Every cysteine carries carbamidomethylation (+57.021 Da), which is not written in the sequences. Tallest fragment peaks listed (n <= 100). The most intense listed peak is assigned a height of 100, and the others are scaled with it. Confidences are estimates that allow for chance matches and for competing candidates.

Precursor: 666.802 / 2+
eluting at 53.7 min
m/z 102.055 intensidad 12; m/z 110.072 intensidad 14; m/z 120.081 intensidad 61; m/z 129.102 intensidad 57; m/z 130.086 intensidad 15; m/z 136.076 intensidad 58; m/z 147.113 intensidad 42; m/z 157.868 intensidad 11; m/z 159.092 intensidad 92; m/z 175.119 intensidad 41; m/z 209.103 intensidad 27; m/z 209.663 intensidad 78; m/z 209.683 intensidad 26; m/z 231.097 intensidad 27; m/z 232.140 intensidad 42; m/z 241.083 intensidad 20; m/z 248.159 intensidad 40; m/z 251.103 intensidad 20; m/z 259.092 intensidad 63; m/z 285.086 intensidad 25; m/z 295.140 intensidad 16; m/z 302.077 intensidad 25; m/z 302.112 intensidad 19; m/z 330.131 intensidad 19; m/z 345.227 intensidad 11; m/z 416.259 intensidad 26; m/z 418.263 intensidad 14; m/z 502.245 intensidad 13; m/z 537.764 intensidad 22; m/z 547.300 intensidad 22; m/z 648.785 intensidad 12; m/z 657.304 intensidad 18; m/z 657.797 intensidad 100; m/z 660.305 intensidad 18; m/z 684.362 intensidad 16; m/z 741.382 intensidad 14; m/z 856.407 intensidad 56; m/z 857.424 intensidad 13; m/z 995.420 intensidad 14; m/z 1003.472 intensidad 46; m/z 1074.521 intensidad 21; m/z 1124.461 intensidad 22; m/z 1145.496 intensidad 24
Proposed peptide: EEAFDGHMAIGR
Reliability: confident
PTMs: none; Elemental formula: C56H85N17O19S; Matched intensity: 49%; Order taken from the database: none
Assigned peaks: 175.119 is y1, 232.140 is y2, 345.227 is y3, 416.259 is y4, 547.300 is y5, 684.362 is y6, 741.382 is y7, 856.407 is y8, 1003.472 is y9, 502.245 is y9^2, 1074.521 is y10, 537.764 is y10^2, 259.092 is b2, 330.131 is b3, 241.083 is b2-H2O, 102.055 is a1, 231.097 is a2, 657.797 is p-H2O^2, 110.072 is imm H, 120.081 is imm F

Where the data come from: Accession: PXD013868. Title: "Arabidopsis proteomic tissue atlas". The material is from Arabidopsis thaliana. Atlas of the proteome and phosphoproteome of 30 tissues of Arabidopsis thaliana Col-0, with protein complex profiling by size-exclusion chromatography in leaf, flower and root, and a seed protein chase experiment with cycloheximide or MG132 over 8 to 24 h. Each sample was deeply fractionated offline, so runs are fractions of samples. Conditions of this sample: strain: Columbia-0; genotype: wild type. Enzyme used for proteolysis: trypsin. Setup: Q Exactive HF, HCD.